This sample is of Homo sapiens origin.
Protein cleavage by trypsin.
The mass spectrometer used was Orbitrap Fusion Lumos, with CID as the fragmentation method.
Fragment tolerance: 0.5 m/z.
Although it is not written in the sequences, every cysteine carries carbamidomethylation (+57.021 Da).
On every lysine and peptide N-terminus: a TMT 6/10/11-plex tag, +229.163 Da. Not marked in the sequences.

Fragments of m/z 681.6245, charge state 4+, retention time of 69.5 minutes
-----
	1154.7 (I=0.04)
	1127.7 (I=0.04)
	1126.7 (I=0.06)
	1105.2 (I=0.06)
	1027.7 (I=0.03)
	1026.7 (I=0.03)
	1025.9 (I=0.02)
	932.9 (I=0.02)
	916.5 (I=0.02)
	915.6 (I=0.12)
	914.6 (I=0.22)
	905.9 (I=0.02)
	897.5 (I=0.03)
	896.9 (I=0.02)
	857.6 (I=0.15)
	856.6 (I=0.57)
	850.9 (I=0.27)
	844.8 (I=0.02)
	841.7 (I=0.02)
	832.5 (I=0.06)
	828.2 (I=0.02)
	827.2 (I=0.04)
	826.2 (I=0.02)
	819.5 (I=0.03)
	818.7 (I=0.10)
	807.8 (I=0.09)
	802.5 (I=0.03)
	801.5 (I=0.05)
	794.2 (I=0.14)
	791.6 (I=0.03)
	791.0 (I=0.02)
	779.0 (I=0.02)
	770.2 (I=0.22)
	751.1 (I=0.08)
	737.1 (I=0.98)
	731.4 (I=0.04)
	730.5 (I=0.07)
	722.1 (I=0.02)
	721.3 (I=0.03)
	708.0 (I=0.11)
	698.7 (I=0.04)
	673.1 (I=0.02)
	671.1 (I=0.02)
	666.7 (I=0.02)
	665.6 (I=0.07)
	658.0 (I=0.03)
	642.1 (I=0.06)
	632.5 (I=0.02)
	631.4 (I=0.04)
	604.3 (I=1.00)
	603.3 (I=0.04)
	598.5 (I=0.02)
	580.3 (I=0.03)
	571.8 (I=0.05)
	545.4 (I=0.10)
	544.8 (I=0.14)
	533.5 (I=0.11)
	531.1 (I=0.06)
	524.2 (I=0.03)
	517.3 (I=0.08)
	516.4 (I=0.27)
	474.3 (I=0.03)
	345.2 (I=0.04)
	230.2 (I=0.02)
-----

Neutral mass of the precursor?
(m/z − 1.00728) × 4 = 2722.469 Da.

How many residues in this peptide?
The peptide is 19 residues long.

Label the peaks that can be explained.
y4 516.4; y5 631.4; y6 730.5; y7 801.5; y8 914.6; y10 1126.7; y13++ 770.2; y14++ 818.7; y16+++ 708.0; y18+++ 794.2; b1 345.2; b2 474.3; b3 603.3; b5++ 544.8; b9+++ 533.5; b11+++ 604.3; b15+++ 737.1; b17+++ 807.8; b18+++ 850.9; y4 iso1 517.3; y5 iso1 632.5; y7 iso1 802.5; y8 iso1 915.6; y10 iso1 1127.7

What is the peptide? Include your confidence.
DEEQKPQQRPDLAVDVLER
Conf.: very high, 99%

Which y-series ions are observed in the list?
y4, y5, y6, y7, y8, y10, y13, y14, y16 and y18.

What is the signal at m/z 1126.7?
m/z: 1126.7 | Ion: y10 | Description: the last 10 residues (PDLAVDVLER), charge 1+